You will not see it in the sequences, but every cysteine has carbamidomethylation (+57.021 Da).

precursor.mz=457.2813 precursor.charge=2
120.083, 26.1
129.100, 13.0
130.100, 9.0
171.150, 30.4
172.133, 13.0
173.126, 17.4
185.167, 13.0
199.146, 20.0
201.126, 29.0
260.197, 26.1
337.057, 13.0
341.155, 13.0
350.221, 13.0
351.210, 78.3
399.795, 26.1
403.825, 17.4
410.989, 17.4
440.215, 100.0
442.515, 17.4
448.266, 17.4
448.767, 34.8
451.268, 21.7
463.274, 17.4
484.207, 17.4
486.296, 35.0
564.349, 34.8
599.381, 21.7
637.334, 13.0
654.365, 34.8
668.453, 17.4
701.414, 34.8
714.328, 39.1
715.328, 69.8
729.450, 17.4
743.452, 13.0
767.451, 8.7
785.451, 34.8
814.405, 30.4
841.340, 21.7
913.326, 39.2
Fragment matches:
mz,ion
260.197,y2
486.296,y4
599.381,y5
654.365,b5
767.451,b6
637.334,b5-NH3
448.767,precursor-NH3++
Proposed peptide: KWIPELK
Match probability: 98%
Also possible: n/a
PTMs: none
Molecular formula: C45H72N10O10
Monoisotopic mass: 912.5433 Da
Explained intensity: 16%
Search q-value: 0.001
Residues the ladder does not order: K1-W2, P4-E5

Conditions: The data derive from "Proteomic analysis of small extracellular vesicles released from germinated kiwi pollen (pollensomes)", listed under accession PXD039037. The sample was obtained from Actinidia chinensis. The sample: material: extracellular vesicles from pollen; treatment: germinated pollen; medium: germination medium (10% sucrose, boric acid, calcium nitrate). The protease here was trypsin. For these measurements the instrument was TripleTOF 6600.